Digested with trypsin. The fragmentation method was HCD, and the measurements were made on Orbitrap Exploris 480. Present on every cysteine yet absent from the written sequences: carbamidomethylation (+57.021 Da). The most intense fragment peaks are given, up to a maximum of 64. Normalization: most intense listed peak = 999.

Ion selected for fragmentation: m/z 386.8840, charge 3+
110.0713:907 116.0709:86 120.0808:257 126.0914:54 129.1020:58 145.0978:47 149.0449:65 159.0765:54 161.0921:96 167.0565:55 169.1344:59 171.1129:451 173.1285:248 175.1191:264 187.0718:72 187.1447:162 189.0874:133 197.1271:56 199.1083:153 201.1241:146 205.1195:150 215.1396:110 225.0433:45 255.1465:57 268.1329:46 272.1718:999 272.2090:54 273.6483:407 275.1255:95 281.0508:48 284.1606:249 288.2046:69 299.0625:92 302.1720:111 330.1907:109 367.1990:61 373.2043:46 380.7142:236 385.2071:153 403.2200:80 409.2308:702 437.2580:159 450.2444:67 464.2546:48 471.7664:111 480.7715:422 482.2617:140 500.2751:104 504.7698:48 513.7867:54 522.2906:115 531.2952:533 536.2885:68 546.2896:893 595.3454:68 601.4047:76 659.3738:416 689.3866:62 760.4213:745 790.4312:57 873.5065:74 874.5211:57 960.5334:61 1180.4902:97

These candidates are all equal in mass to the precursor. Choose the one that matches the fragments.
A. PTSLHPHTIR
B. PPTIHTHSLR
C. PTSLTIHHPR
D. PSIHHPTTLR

C, which is PTSLTIHHPR. Matched b and y ions by option: 11 for A, 3 for B, 17 for C and 3 for D.

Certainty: firm, 99%
Peak annotations: imm(H) at 110.07 | internal TS-CO at 161.09 | a2 at 171.11 | internal SL-CO at 173.13 | y1 at 175.12 | internal LT-CO at 187.14 | internal TS at 189.09 | internal LT-H2O at 197.13 | b2 at 199.11 | internal SL at 201.12 | y3 2+ at 205.12 | internal LT at 215.14 | y2-NH3 at 255.15 | y2 at 272.17 | y4 2+ at 273.65 | internal HH at 275.13 | internal TSL-H2O at 284.16 | internal TSL at 302.17 | y5 2+ at 330.19 | y6 2+ at 380.71 | internal TSLT at 403.22 | y3 at 409.23 | y7 2+ at 437.26 | y8-H2O 2+ at 471.77 | y8 2+ at 480.77 | b5-H2O at 482.26 | b5 at 500.28 | y9-H2O 2+ at 522.29 | y9 2+ at 531.30 | y4 at 546.29 | b6-H2O at 595.35 | y5 at 659.37 | y6 at 760.42 | y7 at 873.51 | y8 at 960.53